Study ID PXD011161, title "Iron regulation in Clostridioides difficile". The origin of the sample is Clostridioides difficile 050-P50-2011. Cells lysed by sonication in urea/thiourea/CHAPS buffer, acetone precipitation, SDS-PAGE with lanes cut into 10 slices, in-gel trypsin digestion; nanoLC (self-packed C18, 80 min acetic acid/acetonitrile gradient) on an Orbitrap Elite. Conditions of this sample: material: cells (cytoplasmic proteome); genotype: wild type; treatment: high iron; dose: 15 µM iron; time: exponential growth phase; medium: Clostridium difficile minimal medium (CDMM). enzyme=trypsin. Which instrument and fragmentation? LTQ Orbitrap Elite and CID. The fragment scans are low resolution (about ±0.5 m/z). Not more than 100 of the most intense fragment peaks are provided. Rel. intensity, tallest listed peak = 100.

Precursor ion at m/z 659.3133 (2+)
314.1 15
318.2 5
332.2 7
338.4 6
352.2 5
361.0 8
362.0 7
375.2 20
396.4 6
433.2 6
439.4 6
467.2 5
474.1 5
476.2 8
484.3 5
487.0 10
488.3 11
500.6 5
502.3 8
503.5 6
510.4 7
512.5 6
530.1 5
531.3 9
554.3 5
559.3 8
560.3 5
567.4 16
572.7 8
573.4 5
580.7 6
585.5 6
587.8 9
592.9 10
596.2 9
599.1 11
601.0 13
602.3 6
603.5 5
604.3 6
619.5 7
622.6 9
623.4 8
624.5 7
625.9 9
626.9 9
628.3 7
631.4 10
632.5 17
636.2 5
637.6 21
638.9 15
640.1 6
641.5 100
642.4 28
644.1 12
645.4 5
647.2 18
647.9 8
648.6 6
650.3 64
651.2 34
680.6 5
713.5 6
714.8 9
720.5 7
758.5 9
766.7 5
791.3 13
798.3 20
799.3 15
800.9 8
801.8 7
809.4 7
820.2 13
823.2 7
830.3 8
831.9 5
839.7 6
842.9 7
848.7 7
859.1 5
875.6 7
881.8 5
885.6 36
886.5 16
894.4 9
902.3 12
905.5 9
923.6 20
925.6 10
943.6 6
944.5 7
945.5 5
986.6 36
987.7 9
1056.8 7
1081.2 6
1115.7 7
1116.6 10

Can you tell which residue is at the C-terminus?
Lysine, written K.

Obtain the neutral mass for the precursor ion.
Multiplying (m/z − 1.00728) by 2 gives a neutral mass of 1316.612 Da.

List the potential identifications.
DSETSFYIIDK
Conf.: 0.99
Other possibilities: n/a

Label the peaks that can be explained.
b3-H2O+ = 314.1 | b3+ = 332.2 | y3+ = 375.2 | b4+ = 433.2 | y4+ = 488.3 | parent-H2O++ = 650.3 | y6+ = 798.3 | b7+ = 830.3 | y7+ = 885.6 | y7+ M+1 = 886.5 | y8+ = 986.6 | y8+ M+1 = 987.7 | y9+ = 1115.7